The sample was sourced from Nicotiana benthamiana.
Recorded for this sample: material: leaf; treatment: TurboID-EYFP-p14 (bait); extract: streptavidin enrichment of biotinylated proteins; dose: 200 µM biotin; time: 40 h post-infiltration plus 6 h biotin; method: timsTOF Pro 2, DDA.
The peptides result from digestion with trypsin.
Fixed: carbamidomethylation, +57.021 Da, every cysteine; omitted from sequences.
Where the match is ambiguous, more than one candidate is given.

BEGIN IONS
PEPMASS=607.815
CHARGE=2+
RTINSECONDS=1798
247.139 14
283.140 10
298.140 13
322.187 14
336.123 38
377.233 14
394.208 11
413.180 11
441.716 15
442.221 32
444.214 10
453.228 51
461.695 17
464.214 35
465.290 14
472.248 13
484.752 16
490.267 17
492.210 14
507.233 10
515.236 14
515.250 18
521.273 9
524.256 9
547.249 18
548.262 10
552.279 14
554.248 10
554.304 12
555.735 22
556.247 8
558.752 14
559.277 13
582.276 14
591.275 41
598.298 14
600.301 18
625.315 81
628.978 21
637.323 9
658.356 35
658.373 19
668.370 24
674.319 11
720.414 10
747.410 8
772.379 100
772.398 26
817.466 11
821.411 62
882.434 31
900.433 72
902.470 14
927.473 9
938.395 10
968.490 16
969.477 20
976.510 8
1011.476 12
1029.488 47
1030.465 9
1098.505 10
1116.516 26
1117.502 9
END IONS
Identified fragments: 821.41 [y7]; 658.36 [y6]; 484.75 [y8++]; 968.49 [y8]; 247.14 [b2]; 472.25 [y4]; 559.28 [y5]; 394.21 [b3]; 1098.51 [y9-NH3]
Proposed peptide: VFFYVSPAER (confidence 90%)
Modified residues: none | Share of listed intensity explained: 14% | Bond coverage: 5 of 9 | Measured neutral mass: 1213.615 Da